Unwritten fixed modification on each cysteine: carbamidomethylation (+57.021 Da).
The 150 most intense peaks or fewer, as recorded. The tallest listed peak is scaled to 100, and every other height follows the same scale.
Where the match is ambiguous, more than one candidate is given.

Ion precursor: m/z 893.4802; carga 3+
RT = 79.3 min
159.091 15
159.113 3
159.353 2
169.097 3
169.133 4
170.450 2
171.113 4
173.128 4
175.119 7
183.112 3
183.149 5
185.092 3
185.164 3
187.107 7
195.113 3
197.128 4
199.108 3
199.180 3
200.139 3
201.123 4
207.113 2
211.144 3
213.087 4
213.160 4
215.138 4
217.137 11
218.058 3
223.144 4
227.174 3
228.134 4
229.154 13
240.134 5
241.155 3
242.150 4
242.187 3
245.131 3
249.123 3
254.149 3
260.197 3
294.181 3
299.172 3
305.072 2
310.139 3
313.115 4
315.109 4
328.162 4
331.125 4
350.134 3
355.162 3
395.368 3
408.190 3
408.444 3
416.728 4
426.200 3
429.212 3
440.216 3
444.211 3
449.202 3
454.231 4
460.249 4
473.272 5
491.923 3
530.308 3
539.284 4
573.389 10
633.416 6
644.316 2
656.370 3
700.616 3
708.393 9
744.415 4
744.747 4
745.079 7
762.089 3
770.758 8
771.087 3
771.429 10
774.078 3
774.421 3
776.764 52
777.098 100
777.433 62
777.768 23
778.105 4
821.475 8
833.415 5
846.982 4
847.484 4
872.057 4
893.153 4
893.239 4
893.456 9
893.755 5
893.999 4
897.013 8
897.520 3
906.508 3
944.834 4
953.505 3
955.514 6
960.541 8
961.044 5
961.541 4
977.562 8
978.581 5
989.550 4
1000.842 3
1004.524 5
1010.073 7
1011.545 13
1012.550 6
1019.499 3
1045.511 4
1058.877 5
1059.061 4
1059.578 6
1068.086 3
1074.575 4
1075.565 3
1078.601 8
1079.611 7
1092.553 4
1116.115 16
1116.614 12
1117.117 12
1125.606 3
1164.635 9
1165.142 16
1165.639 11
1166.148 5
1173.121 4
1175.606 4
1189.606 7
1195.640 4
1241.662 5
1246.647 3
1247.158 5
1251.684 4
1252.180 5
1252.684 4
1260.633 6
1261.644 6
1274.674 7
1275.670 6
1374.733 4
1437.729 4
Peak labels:
260.197 y_2
708.393 y_6
821.475 y_7
977.562 y_9
1078.601 y_10
1241.662 y_11
1059.061 y_19 2+
1173.121 y_21 2+
1246.647 y_22 2+
187.107 b_2
449.202 b_4
989.550 b_9
1274.674 b_12
1437.729 b_13
242.187 y_2-H2O
960.541 y_9-NH3
169.097 b_2-H2O
159.113 a_2
961.541 a_9
1079.611 y_10 isotope
1247.158 y_22 2+ isotope
1275.670 b_12 isotope
Proposed peptides:
* VSFDLSLARGLDYYTGVIYEGVLK	0.90
PTMs: none
Molecular formula: C125H192N28O37
Calculated mass: 2677.4003 Da
Share of listed intensity explained: 12%
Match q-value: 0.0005
Protein: histidine--tRNA ligase (HisRS, Q8IQX8)
Position in protein: 363-386
Protein's organism: Drosophila melanogaster
Order not shown by the fragments: V1-S2, S6-R9, G10-D12, G16-V17, Y19-V22, L23-K24

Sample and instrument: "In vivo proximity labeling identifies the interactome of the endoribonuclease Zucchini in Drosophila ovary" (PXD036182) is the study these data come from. The sample analysed here came from Drosophila melanogaster. Recorded for this sample: material: ovary; genotype: transgenic Zucchini-TurboID; treatment: bait: Zucchini-TurboID; extract: streptavidin-enriched biotinylated peptides. Proteolysis was carried out with trypsin. Acquisition: HCD on Orbitrap Eclipse.